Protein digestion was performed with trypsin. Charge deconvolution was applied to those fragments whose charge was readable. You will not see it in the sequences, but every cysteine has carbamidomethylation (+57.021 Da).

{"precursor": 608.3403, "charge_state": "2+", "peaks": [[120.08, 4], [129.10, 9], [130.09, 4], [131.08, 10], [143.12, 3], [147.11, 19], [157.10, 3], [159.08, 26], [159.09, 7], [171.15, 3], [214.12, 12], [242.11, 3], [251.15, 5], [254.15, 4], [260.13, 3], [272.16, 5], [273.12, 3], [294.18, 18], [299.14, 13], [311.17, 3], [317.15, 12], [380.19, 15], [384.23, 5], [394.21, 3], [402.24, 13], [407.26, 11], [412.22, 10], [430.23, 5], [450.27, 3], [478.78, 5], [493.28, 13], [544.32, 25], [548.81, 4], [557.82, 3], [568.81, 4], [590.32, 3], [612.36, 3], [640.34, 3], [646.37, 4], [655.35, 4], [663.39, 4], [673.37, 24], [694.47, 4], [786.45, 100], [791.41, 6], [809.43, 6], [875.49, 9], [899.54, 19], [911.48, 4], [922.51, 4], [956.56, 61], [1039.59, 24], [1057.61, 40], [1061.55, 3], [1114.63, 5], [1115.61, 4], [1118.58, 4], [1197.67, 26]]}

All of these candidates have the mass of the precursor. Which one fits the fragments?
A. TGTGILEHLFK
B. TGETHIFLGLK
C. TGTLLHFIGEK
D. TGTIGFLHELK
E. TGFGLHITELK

Final answer: A, TGTGILEHLFK. Ion matches (b and y): 19 for A, 5 for B, 8 for C, 10 for D and 5 for E.

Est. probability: 0.99
Peak annotations: [(147.11, "y1"), (294.18, "y2"), (407.26, "y3"), (544.32, "y4"), (673.37, "y5"), (786.45, "y6"), (899.54, "y7"), (450.27, "y7++"), (956.56, "y8"), (478.78, "y8++"), (1057.61, "y9"), (1114.63, "y10"), (557.82, "y10++"), (159.08, "b2"), (260.13, "b3"), (317.15, "b4"), (430.23, "b5"), (809.43, "b8"), (922.51, "b9"), (129.10, "y1-H2O"), (130.09, "y1-NH3"), (655.35, "y5-H2O"), (1039.59, "y9-H2O"), (548.81, "y10-H2O++"), (242.11, "b3-H2O"), (299.14, "b4-H2O"), (412.22, "b5-H2O"), (791.41, "b8-H2O"), (131.08, "a2"), (402.24, "a5"), (251.15, "internal HL"), (254.15, "internal TGI-H2O"), (272.16, "internal TGI"), (380.19, "internal LEH"), (493.28, "internal ILEH"), (120.08, "imm. F")]